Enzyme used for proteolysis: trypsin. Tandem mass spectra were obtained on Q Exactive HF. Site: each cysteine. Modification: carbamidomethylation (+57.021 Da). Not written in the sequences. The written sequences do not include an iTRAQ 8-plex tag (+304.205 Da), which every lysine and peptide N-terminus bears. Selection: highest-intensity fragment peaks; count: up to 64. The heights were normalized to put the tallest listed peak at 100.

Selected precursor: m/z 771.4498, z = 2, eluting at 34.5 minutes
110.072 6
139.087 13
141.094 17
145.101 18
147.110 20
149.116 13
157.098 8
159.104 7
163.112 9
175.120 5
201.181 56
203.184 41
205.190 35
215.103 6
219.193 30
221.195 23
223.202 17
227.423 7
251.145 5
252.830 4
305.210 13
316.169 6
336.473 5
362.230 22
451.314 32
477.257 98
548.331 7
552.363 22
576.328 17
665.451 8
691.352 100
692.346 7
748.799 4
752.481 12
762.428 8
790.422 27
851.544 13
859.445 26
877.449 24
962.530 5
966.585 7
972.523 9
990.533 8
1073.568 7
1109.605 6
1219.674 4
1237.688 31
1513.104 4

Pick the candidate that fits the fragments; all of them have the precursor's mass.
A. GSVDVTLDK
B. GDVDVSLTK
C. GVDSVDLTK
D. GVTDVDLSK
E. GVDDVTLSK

B
Matching b and y ions: 4 for A, 13 for B, 9 for C, 2 for D and 8 for E.

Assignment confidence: 0.99
Fragment matches: 451.314 [y1], 552.363 [y2], 665.451 [y3], 752.481 [y4], 851.544 [y5], 966.585 [y6], 362.230 [b1], 477.257 [b2], 576.328 [b3], 691.352 [b4], 790.422 [b5], 877.449 [b6], 990.533 [b7], 859.445 [b6-H2O], 972.523 [b7-H2O], 1073.568 [b8-H2O], 548.331 [a3], 762.428 [a5], 215.103 [internal-DV], 305.210 [whole tag]